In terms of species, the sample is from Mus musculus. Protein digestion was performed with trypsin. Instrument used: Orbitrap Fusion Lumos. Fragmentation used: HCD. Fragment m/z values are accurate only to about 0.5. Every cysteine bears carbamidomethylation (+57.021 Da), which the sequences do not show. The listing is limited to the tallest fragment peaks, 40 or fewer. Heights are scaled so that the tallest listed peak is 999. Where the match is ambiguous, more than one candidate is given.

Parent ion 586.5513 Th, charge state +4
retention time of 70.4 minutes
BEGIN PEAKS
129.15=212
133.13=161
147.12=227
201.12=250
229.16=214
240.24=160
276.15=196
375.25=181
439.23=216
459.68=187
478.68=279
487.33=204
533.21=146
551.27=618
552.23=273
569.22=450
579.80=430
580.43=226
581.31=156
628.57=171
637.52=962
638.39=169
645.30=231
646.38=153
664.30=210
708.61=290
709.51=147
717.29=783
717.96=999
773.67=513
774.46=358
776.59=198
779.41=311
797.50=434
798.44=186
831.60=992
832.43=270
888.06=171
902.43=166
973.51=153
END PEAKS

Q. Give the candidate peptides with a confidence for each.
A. EKTPLIDLCDGQAEQAAKVEK - 99%

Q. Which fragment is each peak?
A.
y15 2+	831.60
y12 2+	637.52
y13 2+	717.29
y10 2+	551.27
y7 or y14 2+	773.67
b5	569.22
b7	797.50
y11 2+	579.80
b7-H2O	779.41
y13 3+	478.68
y6	645.30
y1	147.12
b4-NH3	439.23
y1-H2O	129.15
b6-H2O	664.30
y9 2+	487.33
y2	276.15
b7 iso1	798.44
y3	375.25
y16 2+	888.06
y8	902.43
b2-H2O	240.24
y9	973.51

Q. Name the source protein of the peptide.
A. Constitutive coactivator of PPAR-gamma-like protein 1 (FAM120A, Q6A0A9), residues 815 to 835.

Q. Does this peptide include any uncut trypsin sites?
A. 2: after K2 and K18.